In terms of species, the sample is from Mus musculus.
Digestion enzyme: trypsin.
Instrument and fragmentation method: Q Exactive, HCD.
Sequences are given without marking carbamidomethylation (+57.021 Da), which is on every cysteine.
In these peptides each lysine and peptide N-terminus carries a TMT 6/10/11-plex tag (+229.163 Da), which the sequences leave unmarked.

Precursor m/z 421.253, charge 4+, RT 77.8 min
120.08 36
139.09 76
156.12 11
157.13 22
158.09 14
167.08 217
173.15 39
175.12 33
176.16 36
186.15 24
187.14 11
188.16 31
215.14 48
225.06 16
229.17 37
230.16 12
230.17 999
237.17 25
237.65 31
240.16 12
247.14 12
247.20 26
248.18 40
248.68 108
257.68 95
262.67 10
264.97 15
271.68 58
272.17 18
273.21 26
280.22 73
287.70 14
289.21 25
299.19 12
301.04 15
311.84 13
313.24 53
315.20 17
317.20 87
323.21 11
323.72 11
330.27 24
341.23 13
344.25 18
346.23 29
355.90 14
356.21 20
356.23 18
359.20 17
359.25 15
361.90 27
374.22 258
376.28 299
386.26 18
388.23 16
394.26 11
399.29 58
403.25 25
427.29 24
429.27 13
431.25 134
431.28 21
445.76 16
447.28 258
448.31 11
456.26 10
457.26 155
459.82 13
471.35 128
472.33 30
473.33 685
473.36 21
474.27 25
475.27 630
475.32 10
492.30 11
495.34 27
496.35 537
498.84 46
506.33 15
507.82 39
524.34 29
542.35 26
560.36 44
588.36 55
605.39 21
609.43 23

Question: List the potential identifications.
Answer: SGTLKS(+79.97)PPK
Assignment confidence: confident
Other candidates: n/a

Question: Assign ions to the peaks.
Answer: 376.28 -> y1 | 473.33 -> y2 | 237.17 -> y2(2+) | 317.20 -> b1 | 374.22 -> b2 | 475.27 -> b3 | 588.36 -> b4 | 359.25 -> y1-NH3 | 498.84 -> y5-H3PO4(2+) | 356.21 -> b2-H2O | 457.26 -> b3-H2O | 507.82 -> b6-H3PO4(2+) | 289.21 -> a1 | 346.23 -> a2 | 447.28 -> a3 | 560.36 -> a4 | 187.14 -> int(TL-CO) | 215.14 -> int(TL) | 471.35 -> int(LK) | 230.17 -> tag ion